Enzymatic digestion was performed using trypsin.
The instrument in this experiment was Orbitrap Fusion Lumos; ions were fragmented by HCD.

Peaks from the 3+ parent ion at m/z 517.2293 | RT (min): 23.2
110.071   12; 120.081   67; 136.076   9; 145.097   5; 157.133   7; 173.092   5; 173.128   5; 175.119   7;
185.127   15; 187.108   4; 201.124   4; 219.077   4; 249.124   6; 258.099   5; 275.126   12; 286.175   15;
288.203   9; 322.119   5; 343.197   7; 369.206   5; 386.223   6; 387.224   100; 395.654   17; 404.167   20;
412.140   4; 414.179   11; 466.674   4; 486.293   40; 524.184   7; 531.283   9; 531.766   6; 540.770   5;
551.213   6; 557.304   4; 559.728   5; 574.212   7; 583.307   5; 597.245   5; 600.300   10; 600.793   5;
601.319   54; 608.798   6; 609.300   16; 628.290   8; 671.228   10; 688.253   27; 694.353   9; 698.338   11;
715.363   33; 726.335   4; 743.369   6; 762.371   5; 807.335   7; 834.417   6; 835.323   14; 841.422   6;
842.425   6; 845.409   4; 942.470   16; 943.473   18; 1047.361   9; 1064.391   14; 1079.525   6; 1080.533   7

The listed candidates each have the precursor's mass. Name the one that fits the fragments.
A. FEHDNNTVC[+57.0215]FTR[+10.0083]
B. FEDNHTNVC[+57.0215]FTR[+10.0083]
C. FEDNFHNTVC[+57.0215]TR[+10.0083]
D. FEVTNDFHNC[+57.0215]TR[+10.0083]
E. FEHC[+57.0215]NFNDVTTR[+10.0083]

Candidate E, FEHC[+57.0215]NFNDVTTR[+10.0083]. Matched b and y ions stand at 3 for A, 2 for B, 3 for C, 2 for D and 11 for E.

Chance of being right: 0.99
Matched peaks:
185.127 → y1
286.175 → y2
387.224 → y3
486.293 → y4
601.319 → y5
715.363 → y6
414.179 → b3
574.212 → b4
688.253 → b5
835.323 → b6
1064.391 → b8
583.307 → y5-H2O
698.338 → y6-NH3
845.409 → y7-NH3
671.228 → b5-NH3
466.674 → b7-NH3^2
1047.361 → b8-NH3
524.184 → b8-NH3^2
249.124 → a2
173.128 → internal VT-CO
201.124 → internal VT
412.140 → internal HC[+57.0215]N
110.071 → imm(H)
120.081 → imm(F)